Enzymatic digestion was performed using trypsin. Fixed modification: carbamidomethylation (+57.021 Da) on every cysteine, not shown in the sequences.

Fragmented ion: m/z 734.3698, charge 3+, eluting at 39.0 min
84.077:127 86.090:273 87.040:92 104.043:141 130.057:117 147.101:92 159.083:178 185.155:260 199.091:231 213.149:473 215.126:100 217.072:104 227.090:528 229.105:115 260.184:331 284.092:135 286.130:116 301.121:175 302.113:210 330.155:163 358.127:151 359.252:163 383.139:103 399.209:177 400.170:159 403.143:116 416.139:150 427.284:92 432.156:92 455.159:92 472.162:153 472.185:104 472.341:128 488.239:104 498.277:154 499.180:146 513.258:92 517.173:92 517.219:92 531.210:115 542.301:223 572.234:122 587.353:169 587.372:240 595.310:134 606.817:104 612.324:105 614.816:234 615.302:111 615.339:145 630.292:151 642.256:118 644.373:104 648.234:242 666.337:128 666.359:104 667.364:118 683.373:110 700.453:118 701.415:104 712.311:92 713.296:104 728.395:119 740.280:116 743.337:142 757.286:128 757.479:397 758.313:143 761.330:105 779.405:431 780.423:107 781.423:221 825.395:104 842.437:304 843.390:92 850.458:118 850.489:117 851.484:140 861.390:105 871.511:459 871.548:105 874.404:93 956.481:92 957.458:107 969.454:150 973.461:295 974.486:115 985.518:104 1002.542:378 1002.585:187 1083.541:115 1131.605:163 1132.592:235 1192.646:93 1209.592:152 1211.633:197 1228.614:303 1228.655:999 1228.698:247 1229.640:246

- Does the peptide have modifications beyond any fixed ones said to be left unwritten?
  No, none.

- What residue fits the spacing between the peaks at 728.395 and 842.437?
  Here the gap is 114.042, a match for asparagine (N) with its residue mass of 114.043.

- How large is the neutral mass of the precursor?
  Taking the proton mass 1.00728 off the m/z and then multiplying by 3 gives 2200.088 Da.

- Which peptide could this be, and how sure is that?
  VLITDWNMPEMNGLDLVIK - near certain, 99%

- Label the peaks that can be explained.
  {"427.284": "b4", "472.341": "y4", "587.372": "y5", "700.453": "y6", "728.395": "b6", "757.479": "y7", "842.437": "b7", "871.511": "y8", "1131.605": "y10", "1211.633": "y11-NH3", "1228.655": "y11"}

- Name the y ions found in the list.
  y4, y5, y6, y7, y8, y10 and y11.

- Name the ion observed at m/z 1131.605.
  The m/z 1131.605 peak is y10, meaning the last 10 residues (EMNGLDLVIK), charge 1+.

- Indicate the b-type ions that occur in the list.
  b4, b6 and b7.

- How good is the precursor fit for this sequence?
  Theory gives m/z 734.3830; the error is then -18.0 ppm.